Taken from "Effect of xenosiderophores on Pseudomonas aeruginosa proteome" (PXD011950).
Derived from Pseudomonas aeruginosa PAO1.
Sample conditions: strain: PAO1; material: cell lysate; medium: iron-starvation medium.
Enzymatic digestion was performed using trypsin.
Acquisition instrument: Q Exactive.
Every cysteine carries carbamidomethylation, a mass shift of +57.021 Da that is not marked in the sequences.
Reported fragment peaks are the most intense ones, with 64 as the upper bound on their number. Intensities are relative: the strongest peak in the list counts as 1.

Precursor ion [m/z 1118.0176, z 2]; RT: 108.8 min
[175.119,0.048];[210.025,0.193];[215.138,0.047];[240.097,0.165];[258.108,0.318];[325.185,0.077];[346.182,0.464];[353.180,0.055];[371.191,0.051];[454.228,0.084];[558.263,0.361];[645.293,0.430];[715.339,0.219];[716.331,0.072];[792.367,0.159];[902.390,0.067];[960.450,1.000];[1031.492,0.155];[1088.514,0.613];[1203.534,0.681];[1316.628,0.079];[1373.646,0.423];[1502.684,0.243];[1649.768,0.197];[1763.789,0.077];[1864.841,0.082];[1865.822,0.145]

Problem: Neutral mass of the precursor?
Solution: 2234.021 Da; that is (m/z − 1.00728) times 2.

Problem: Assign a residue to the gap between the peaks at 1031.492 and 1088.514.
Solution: Observed 57.022, residue mass 57.021, matched to glycine (G).

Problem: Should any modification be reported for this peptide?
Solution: Yes; deamidation on N10.

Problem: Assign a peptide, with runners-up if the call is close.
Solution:
  EQITNFEGLN[Deamidated]GAPAFSPDGNR	99%

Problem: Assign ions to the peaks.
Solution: 175.119 = y1 | 215.138 = internal IT | 240.097 = b2-H2O | 258.108 = b2 | 346.182 = y3 | 353.180 = b3-H2O | 371.191 = b3 | 454.228 = b4-H2O | 558.263 = y5 | 645.293 = y6 | 715.339 = b6-H2O | 716.331 = b6-NH3 | 792.367 = y7 | 902.390 = b8-NH3 | 960.450 = y9 | 1031.492 = y10 | 1088.514 = y11 | 1203.534 = y12 | 1316.628 = y13 | 1373.646 = y14 | 1502.684 = y15 | 1649.768 = y16 | 1763.789 = y17 | 1864.841 = y18

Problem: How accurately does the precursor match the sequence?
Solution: We calculate m/z 1118.0193, so the error is -1.5 ppm.

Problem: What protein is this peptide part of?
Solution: Tol-Pal system protein TolB (tolB, P50601), residues 236 to 256.

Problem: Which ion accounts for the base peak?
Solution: The ion y9 gives the peak at m/z 960.450; it corresponds to the last 9 residues (PAFSPDGNR), charge 1+.